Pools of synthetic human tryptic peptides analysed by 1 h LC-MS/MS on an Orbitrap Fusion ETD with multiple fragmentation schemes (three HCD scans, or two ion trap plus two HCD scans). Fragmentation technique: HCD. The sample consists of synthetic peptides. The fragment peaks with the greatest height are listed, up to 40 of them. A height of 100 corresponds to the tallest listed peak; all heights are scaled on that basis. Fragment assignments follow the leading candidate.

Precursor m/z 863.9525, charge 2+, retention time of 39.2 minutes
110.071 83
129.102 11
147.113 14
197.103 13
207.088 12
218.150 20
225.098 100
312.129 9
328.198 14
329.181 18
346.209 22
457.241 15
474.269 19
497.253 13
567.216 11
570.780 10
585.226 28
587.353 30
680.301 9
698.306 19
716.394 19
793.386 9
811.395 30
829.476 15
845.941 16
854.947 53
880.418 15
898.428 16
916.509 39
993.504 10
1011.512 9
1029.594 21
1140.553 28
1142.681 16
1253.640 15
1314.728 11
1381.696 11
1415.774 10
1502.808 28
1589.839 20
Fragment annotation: 147.113 = y1, 218.150 = y2, 346.209 = y3, 474.269 = y4, 587.353 = y5, 716.394 = y6, 829.476 = y7, 916.509 = y8, 1029.594 = y9, 1142.681 = y10, 1314.728 = y12, 1415.774 = y13, 1502.808 = y14, 1589.839 = y15, 225.098 = b2, 312.129 = b3, 585.226 = b6, 698.306 = b7, 811.395 = b8, 898.428 = b9, 1011.512 = b10, 1140.553 = b11, 570.780 = b11^2, 1253.640 = b12, 1381.696 = b13, 129.102 = y1-H2O, 328.198 = y3-H2O, 329.181 = y3-NH3, 457.241 = y4-NH3, 207.088 = b2-H2O, 567.216 = b6-H2O, 680.301 = b7-H2O, 793.386 = b8-H2O, 880.418 = b9-H2O, 993.504 = b10-H2O, 497.253 = b10-H2O^2, 197.103 = a2, 854.947 = precursor-H2O^2, 110.071 = H immonium
Possible sequences:
#1 HSSTGDLLSLELQQAK (confidence 0.99)
Mods: none
Calculated mass: 1725.8897 Da
Precursor error: +0.4 ppm
Bond coverage: 14 of 15
Observed mass: 1725.890 Da